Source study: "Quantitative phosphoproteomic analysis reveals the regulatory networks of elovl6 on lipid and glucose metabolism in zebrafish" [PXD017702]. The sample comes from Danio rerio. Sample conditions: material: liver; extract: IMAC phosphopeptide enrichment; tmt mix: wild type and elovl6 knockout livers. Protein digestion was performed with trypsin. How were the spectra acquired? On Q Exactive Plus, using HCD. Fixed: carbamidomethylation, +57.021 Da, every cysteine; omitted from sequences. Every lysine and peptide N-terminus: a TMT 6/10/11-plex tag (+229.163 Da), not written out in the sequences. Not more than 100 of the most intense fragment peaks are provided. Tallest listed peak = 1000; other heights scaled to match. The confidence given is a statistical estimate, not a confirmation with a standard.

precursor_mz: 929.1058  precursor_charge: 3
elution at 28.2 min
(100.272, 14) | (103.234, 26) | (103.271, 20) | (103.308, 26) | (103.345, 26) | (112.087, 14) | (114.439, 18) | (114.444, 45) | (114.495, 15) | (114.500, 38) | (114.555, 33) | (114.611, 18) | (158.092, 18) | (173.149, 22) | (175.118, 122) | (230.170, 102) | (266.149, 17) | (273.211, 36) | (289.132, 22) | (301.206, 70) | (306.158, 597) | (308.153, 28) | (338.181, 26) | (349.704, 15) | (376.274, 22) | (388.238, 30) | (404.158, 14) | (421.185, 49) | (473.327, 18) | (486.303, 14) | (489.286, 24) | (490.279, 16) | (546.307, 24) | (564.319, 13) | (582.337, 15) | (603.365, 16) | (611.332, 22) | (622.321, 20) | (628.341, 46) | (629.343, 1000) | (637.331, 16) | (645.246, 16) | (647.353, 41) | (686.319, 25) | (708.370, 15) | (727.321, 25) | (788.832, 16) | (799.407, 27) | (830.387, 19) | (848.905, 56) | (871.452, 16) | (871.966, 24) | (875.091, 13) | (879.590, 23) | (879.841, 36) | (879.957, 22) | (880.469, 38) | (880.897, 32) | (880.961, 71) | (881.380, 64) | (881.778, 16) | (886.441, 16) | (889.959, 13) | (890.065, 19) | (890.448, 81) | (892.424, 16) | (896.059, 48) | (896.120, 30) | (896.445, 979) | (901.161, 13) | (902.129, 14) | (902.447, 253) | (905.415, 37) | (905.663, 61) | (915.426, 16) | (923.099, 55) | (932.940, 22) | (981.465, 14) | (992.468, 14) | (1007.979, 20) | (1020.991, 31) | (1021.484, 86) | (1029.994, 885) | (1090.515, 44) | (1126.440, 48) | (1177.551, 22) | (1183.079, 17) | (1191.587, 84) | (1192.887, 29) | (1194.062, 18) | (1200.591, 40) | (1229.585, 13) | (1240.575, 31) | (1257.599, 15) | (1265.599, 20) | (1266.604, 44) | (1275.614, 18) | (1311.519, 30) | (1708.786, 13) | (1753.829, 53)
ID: ASTGT(ph)PPRAQSGSTSPTTQLEDMR (confidence 99%)
Modifications: phosphorylation on T5 | Calculated mass: 2784.2952 Da | Mass error: +0.1 ppm | Bonds covered: 14 of 23 | Source protein: G-protein coupled receptor family C group 5 member C (gprc5c, A7MBX2) | Position in protein: 393-416 | Residues whose order the peaks leave open: A9-T14, P16-T17, T18-E21
Peaks accounted for: 175.118 is y1 | 306.158 is y2 | 421.185 is y3 | 892.424 is y7 | 1090.515 is y9 | 1177.551 is y10 | 1708.786 is y16 | 932.940 is y17(2+) | 981.465 is y18(2+) | 1029.994 is y19(2+) | 301.206 is b1 | 388.238 is b2 | 489.286 is b3 | 546.307 is b4 | 727.321 is b5 | 1240.575 is b22(2+) | 158.092 is y1-17 | 289.132 is y2-17 | 404.158 is y3-17 | 1020.991 is y19-18(2+) | 1021.484 is y19-17(2+) | 1194.062 is y23-98(2+) | 629.343 is b5-98 | 490.279 is b8-98(2+) | 799.407 is b15-98(2+) | 1191.587 is b22-98(2+) | 273.211 is a1 | 896.445 is p-98(3+) | 923.099 is p-18(3+) | 112.087 is Imm-R-17 | 230.170 is cleaved tag